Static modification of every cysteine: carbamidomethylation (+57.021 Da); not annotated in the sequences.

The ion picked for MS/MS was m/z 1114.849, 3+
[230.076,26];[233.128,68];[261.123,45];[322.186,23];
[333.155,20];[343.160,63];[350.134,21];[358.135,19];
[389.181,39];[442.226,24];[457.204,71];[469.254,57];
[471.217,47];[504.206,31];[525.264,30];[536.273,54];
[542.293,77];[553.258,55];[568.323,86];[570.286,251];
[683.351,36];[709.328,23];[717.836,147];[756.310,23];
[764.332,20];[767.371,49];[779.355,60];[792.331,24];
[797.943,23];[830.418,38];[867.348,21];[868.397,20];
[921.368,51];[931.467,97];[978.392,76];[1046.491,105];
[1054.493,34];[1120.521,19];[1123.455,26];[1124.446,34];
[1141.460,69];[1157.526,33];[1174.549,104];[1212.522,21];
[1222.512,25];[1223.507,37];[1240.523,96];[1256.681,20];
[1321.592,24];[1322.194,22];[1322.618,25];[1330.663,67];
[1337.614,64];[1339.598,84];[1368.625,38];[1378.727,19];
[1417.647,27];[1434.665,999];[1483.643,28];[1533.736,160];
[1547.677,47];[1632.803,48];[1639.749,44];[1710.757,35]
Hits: {"VQDNIPNSWSGYEGYVVPYQDTFDVFFR": "99%"}
Chemical formula: C156H212N36O47
Matched intensity: 72%
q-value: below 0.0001
Taxon: Nasonia vitripennis
Observed mass: 3341.525 Da
Annotated peaks: int. DN = 230.076, int. PY-CO = 233.128, int. PY = 261.123, y2 = 322.186, b3 = 343.160, int. GYE = 350.134, int. QDN = 358.135, int. PYQ = 389.181, b4 = 457.204, y3 = 469.254, int. QDNI = 471.217, int. PYQD = 504.206, a5 = 542.293, b5-NH3 = 553.258, y4 = 568.323, b5 = 570.286, y5 = 683.351, y11-NH3^2+ = 709.328, y11^2+ = 717.836, y12^2+ = 767.371, y6 = 830.418, y7 = 931.467, y8 = 1046.491, b9 = 1054.493, y9-NH3 = 1157.526, y9 = 1174.549, y10 = 1337.614, y11-NH3 = 1417.647, y11 = 1434.665, y12 = 1533.736, b14 = 1547.677, y13 = 1632.803

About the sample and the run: The biological source of the sample is Nasonia vitripennis. Digest: trypsin. Spectrometer: Q Exactive HF.